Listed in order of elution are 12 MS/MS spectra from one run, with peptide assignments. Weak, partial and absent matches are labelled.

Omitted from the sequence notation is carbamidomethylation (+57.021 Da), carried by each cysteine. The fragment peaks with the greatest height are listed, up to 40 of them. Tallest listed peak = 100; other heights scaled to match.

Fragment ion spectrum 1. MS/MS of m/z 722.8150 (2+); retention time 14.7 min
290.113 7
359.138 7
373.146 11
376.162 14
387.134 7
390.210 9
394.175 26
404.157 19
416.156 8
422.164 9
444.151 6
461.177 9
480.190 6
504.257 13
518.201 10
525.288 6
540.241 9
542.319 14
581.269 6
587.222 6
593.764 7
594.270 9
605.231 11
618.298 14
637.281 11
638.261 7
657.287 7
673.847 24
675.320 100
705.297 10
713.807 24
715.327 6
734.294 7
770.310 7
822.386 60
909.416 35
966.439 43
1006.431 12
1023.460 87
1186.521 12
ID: GGGSYGGSFGNNNSR(me) (confidence 85%); anything else (confidence 15%)
Molecular formula: C58H85N21O23 | Calculated mass: 1443.6127 Da | Error: +1.9 ppm | Matched intensity: 76%
Fragment assignments:
mz,ion
675.320,y_6+
1023.460,y_10+
822.386,y_7+
966.439,y_9+
909.416,y_8+
394.175,a_5+
713.807,p-H2O++
404.157,b_5-H2O+
618.298,y_5+
504.257,y_4+
1006.431,y_10-NH3+
1186.521,y_11+
605.231,b_8-H2O+
637.281,y_12++
518.201,b_7-H2O+
461.177,b_6-H2O+
594.270,y_11++ M+1
422.164,b_5+
390.210,y_3+
770.310,b_9+
593.764,y_11++

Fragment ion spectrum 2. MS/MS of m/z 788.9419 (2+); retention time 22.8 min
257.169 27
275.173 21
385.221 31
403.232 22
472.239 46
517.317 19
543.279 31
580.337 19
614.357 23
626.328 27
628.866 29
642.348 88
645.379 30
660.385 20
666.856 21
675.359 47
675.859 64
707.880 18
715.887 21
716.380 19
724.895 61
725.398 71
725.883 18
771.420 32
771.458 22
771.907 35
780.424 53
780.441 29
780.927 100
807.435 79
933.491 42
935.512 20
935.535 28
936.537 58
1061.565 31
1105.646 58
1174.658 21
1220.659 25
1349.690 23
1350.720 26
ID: not identified

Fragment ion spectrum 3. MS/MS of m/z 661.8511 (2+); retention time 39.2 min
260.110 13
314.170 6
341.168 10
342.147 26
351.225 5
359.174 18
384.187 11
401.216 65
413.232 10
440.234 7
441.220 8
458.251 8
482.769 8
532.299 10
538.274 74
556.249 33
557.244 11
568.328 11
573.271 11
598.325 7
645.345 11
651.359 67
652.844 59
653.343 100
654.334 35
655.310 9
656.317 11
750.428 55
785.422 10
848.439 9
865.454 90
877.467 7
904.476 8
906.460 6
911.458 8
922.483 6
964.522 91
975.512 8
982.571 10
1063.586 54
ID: no peptide assigned

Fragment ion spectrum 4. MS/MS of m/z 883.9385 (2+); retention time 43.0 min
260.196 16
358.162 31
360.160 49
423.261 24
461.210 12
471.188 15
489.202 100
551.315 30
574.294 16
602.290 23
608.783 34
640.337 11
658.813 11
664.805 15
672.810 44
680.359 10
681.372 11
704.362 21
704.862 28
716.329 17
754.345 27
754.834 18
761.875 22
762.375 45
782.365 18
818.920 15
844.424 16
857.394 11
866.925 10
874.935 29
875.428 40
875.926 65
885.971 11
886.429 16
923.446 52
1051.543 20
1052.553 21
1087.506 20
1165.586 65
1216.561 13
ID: MLN(deam)EINKNEEQYIK (confidence 99%)
Molecular formula: C76H123N19O27S | Calculated mass: 1765.8557 Da | Error: +3.8 ppm | Matched intensity: 82%
Fragment assignments:
mz,ion
489.202,b_4+
1165.586,y_9+
875.926,p-NH3++ M+1
923.446,y_7+
360.160,b_3+
672.810,b_11++
875.428,p-NH3++
608.783,b_10++
358.162,internal LN(deam)E
551.315,y_4+
874.935,p-H2O++
704.862,y_11++ M+1
754.345,b_12++
423.261,y_3+
602.290,b_5+
761.875,y_12++
1052.553,y_8+ M+1
704.362,y_11++
1051.543,y_8+
1087.506,b_9+
716.329,b_6+
574.294,y_9-H2O++
844.424,b_7+
260.196,y_2+
471.188,b_4-H2O+
1216.561,b_10+
461.210,a_4+
680.359,y_5+

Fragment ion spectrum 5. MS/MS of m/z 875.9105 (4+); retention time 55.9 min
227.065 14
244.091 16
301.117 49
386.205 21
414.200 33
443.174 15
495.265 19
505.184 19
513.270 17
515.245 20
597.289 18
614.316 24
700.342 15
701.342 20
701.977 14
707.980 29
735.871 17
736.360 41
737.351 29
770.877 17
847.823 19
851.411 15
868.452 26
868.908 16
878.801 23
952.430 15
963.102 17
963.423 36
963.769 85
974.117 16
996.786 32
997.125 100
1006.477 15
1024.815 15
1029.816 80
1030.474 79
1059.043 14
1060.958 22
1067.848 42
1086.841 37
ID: DQGLVTPVKDQAQCGSCWAFSATGALESH(ox)HAR (confidence 15%); DQGLVTPVKDQAQCGSCWAFSATGALESHH(ox)AR (confidence 15%); anything else (confidence 70%)
Positional isomers that this scan does not fully resolve.
Fragment assignments for the leading candidate:
mz,ion
997.125,y_27+++ M+1
1029.816,y_28+++
301.117,b_3+
414.200,b_4+
996.786,y_27+++
614.316,b_6+
1060.958,y_19++
386.205,a_4+
495.265,b_5-H2O+
597.289,b_6-NH3+
513.270,b_5+
963.102,y_26+++
770.877,b_14++
735.871,y_14++
244.091,b_2+
700.342,y_13++
952.430,y_17++
227.065,b_2-NH3+

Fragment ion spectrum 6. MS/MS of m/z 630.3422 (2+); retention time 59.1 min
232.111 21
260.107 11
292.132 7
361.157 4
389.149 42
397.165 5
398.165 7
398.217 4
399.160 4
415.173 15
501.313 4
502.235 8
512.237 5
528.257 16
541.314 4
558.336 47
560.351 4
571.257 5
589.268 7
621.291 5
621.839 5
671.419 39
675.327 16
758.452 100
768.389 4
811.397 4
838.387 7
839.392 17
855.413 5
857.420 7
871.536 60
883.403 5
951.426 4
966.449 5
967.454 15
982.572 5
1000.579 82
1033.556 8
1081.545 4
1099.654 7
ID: CVELSIGNVVR(me) (confidence 85%); anything else (confidence 15%)
Molecular formula: C53H94N16O17S | Calculated mass: 1258.6704 Da | Error: -0.4 ppm | Matched intensity: 72%
Fragment assignments:
mz,ion
758.452,y_7+
1000.579,y_9+
871.536,y_8+
558.336,y_5+
389.149,b_3+
671.419,y_6+
232.111,a_2+
260.107,b_2+
502.235,b_4+
1099.654,y_10+
589.268,b_5+
571.257,b_5-H2O+
982.572,y_9-H2O+
855.413,b_8-H2O+
501.313,y_4+
541.314,y_5-NH3+
361.157,a_3+

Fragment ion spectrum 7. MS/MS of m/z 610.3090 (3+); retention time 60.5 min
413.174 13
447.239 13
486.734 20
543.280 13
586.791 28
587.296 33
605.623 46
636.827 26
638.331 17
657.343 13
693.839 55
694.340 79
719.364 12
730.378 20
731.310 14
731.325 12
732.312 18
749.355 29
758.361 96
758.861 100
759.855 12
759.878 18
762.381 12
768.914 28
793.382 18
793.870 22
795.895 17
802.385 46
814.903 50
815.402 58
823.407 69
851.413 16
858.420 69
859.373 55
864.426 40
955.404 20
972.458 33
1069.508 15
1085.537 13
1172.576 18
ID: no peptide assigned

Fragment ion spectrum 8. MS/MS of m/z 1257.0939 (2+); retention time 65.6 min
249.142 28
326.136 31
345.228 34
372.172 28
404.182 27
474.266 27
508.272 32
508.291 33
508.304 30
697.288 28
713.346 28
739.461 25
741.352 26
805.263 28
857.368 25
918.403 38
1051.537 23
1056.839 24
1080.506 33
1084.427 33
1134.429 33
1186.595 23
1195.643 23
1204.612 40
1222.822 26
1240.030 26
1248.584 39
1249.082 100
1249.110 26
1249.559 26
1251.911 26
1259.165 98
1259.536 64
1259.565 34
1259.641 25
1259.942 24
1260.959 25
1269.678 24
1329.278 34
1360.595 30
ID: unassigned

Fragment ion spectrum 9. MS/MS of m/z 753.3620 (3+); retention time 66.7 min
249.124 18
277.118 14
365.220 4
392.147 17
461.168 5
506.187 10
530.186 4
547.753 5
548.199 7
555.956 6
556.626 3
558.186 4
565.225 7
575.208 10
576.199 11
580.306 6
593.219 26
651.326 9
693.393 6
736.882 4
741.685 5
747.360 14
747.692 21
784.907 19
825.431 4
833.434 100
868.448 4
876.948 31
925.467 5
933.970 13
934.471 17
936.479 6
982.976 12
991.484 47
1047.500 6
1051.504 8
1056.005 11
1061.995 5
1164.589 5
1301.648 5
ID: ATQN(deam)GKPCVHIDNEIEYLR (confidence 80%); ATQ(deam)NGKPCVHIDNEIEYLR (confidence 5%)
Positional isomers that this scan does not fully resolve.
Fragment assignments for the leading candidate:
mz,ion
747.692,p-NH3+++
747.360,p-H2O+++
651.326,y_10++
1051.504,y_8+
936.479,y_7+
693.393,y_5+
580.306,y_4+
1164.589,y_9+
547.753,b_10++
1301.648,y_10+

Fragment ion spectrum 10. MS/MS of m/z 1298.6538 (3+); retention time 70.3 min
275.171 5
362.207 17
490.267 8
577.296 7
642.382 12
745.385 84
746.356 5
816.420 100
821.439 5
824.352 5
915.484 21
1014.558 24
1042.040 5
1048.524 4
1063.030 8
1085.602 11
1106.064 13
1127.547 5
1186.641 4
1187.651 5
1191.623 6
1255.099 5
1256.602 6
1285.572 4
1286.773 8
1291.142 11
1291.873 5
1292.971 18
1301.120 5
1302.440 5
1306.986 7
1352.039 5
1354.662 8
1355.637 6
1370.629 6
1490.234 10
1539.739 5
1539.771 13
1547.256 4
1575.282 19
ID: unassigned

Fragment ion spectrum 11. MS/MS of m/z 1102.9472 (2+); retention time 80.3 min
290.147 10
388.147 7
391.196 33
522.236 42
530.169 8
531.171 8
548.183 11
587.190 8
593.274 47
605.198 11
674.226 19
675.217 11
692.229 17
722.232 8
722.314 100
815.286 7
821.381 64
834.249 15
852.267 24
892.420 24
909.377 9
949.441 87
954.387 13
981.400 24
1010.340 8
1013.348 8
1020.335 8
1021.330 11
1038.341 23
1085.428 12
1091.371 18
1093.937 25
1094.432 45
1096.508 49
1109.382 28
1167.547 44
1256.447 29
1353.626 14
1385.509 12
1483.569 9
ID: no peptide assigned

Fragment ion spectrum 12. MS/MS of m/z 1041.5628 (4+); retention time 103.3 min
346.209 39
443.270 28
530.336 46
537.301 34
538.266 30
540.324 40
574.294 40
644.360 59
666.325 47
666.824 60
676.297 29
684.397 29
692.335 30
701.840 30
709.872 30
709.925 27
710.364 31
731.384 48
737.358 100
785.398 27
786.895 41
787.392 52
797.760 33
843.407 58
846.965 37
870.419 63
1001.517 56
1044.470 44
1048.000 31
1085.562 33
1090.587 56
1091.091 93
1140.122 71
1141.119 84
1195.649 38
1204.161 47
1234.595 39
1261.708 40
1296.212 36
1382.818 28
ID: unknown

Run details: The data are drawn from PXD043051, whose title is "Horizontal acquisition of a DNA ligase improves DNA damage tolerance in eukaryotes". Source species: Adineta vaga. Conditions of this sample: material: whole animal soluble protein extract. The protease here was trypsin. Instrument: timsTOF Pro.